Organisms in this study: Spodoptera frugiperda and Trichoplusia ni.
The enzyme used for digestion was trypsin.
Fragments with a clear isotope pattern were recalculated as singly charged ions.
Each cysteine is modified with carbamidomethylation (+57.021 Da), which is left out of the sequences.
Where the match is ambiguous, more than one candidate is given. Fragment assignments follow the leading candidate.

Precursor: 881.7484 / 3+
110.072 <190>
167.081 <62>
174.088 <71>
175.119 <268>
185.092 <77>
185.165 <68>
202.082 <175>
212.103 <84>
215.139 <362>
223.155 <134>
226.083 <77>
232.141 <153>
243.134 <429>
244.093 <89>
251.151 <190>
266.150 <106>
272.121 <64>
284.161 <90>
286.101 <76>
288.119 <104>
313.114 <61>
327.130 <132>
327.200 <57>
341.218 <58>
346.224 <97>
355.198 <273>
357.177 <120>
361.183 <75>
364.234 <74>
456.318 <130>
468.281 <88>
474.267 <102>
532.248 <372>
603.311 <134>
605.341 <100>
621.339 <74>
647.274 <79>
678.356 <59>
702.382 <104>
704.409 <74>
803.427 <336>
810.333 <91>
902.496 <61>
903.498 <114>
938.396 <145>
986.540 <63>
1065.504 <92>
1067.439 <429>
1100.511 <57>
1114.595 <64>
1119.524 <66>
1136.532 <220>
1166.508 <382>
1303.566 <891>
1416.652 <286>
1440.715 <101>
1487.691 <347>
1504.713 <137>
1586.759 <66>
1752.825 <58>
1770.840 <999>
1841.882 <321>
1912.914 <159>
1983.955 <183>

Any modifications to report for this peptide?
No, nothing to report.

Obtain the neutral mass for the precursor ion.
Neutral mass: 2642.223 Da; formula: (m/z − 1.00728) × 3.

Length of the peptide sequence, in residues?
Number of residues: 24.

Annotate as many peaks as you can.
110.072 → imm H
167.081 → PS-H2O internal
174.088 → NS-CO internal
175.119 → y1
185.092 → PS internal
202.082 → NS internal
215.139 → a2
223.155 → IH-CO internal
226.083 → EN-H2O internal
243.134 → b2
244.093 → EN internal
251.151 → IH internal
266.150 → PSV-H2O internal
284.161 → PSV internal
288.119 → SEA internal
355.198 → APSV internal
357.177 → b3
468.281 → PSVAI internal
532.248 → y4
605.341 → PSVAIH internal
647.274 → y5
810.333 → y6
938.396 → y7
1067.439 → y8
1100.511 → y20(2+)
1166.508 → y9
1303.566 → y10
1416.652 → y11
1487.691 → y12
1586.759 → y13
1752.825 → y15-H2O
1770.840 → y15
1841.882 → y16
1912.914 → y17
1983.955 → y18

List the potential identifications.
- IENSSEAAAPSVAIHVEQYDNQDR	0.99

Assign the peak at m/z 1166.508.
The peak at m/z 1166.508 is the ion y9, which here means the last 9 residues (VEQYDNQDR), charge 1+.

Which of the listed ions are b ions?
b2 and b3.